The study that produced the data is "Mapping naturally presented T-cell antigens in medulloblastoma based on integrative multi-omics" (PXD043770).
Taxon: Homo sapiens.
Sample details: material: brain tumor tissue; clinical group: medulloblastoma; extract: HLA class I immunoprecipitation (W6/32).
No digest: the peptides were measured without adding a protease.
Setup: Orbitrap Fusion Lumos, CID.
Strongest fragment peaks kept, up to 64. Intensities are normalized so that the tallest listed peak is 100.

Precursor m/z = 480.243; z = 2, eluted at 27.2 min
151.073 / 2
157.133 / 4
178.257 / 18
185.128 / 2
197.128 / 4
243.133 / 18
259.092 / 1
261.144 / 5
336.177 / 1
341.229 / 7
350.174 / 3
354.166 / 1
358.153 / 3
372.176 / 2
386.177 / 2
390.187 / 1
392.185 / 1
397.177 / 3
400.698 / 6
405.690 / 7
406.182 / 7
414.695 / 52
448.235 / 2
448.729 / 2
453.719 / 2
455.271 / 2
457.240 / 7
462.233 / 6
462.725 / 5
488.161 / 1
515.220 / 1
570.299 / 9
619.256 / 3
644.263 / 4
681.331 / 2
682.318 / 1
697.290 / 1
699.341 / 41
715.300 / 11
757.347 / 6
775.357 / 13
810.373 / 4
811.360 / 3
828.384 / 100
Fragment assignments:
- 828.384: b7+
- 414.695: b7++
- 699.341: b6+
- 243.133: y2-H2O+
- 775.357: y6+
- 570.299: b5+
- 406.182: b7-NH3++
- 405.690: b7-H2O++
- 341.229: b3+
- 757.347: y6-H2O+
- 261.144: y2+
- 810.373: b7-H2O+
- 157.133: a2+
- 811.360: b7-NH3+
- 350.174: b6++
- 619.256: y5+
- 185.128: b2+
- 372.176: y3-H2O+
- 386.177: internal RND
- 681.331: b6-H2O+
- 455.271: b4+
- 515.220: internal RNDE
- 488.161: internal NDEE
- 682.318: b6-NH3+
- 259.092: internal EE
- 390.187: y3+
Peptide call: AIRNDEEL
Est. probability: 0.99
PTMs: none; Calculated monoisotopic mass: 958.4720 Da; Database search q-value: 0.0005; Order not shown by the fragments: A1-I2